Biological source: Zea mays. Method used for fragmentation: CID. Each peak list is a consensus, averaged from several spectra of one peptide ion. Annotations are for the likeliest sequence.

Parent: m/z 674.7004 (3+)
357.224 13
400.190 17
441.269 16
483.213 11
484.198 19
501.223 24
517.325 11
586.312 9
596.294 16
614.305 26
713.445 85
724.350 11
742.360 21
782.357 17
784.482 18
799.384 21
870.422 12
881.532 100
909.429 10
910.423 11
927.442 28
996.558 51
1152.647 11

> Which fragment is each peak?
357.224 → y7²⁺
441.269 → y9²⁺
483.213 → b5-H2O
484.198 → b5-NH3
501.223 → b5
517.325 → y5
586.312 → a6
596.294 → b6-H2O
614.305 → b6
713.445 → y7
724.350 → b7-H2O
742.360 → b7
782.357 → b8-NH3
784.482 → y8
799.384 → b8
870.422 → b9
881.532 → y9
909.429 → b10-H2O
910.423 → b10-H2O M+1
927.442 → b10
996.558 → y10
1152.647 → y12

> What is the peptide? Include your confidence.
QATEALQGAGVDPAPVLSVAK (99%)

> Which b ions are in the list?
b5, b6, b7, b8, b9 and b10.

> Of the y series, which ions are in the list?
y5, y7, y8, y9, y10 and y12.

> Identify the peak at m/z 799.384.
The peak at m/z 799.384 is assigned to b8, which represents the first 8 residues (QATEALQG), charge 1+.